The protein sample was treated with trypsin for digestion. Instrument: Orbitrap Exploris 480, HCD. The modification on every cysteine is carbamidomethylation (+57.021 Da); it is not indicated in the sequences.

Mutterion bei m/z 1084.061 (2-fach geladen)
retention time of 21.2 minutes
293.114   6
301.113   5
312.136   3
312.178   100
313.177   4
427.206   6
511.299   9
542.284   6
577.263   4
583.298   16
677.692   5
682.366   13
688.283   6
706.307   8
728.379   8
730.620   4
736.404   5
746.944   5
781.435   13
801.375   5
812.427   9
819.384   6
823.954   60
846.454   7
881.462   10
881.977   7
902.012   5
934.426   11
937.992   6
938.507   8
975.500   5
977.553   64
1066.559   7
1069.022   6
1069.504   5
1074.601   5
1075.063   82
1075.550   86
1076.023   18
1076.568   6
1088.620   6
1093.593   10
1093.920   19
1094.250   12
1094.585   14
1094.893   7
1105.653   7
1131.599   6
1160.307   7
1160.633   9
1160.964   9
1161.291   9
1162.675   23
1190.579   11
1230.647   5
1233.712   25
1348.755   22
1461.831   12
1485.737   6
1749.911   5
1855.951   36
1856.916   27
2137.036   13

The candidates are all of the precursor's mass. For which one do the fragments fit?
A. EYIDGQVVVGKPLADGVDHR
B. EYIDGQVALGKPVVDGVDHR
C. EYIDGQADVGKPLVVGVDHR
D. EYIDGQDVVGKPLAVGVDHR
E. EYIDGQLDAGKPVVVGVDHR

E, which is EYIDGQLDAGKPVVVGVDHR. Compare the matched b and y ions: 10 for A, 10 for B, 13 for C, 12 for D and 19 for E.

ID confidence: confident, 99%
Interpreted peaks: 293.114 is b(2); 312.178 is y(2); 427.206 is y(3); 583.298 is y(5); 682.366 is y(6); 706.307 is b(6); 781.435 is y(7); 801.375 is b(7)-H2O; 812.427 is b(16)-H2O++; 819.384 is b(7); 823.954 is y(16)++; 881.462 is y(17)++; 934.426 is b(8); 977.553 is y(9); 1075.063 is precursor-H2O++; 1075.550 is precursor-NH3++; 1088.620 is y(10)-NH3; 1105.653 is y(10); 1162.675 is y(11); 1190.579 is b(11); 1233.712 is y(12); 1348.755 is y(13); 1461.831 is y(14); 1855.951 is b(18)